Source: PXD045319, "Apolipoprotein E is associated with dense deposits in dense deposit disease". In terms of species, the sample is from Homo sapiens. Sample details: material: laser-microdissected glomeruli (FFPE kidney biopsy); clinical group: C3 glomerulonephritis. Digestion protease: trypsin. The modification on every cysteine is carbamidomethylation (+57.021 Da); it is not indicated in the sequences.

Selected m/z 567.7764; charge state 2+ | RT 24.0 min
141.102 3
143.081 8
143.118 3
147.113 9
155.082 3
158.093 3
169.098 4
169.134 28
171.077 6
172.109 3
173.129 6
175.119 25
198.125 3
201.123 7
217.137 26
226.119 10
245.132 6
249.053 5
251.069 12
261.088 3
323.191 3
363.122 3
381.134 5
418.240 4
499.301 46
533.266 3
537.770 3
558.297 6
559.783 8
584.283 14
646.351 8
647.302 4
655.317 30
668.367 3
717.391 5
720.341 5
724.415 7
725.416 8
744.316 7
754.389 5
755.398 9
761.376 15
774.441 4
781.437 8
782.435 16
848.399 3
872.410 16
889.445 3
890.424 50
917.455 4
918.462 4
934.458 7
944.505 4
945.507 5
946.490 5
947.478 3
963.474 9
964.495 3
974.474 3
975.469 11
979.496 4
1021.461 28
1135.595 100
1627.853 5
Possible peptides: {"LMEDLDRN[+0.9840]K": "75%", "LMEDLDR[+0.9840]NK": "20%"}
The site of the modification is ambiguous.
Protein: Protein S100-A6 (S100A6, P06703)
Measured neutral mass: 1133.538 Da
Peak identities, taking the likeliest candidate: 147.11 y1, 217.14 a2, 245.13 b2, 418.24 y3, 533.27 y4, 646.35 y5, 761.38 y6, 872.41 y7-H2O, 890.42 y7, 1021.46 y8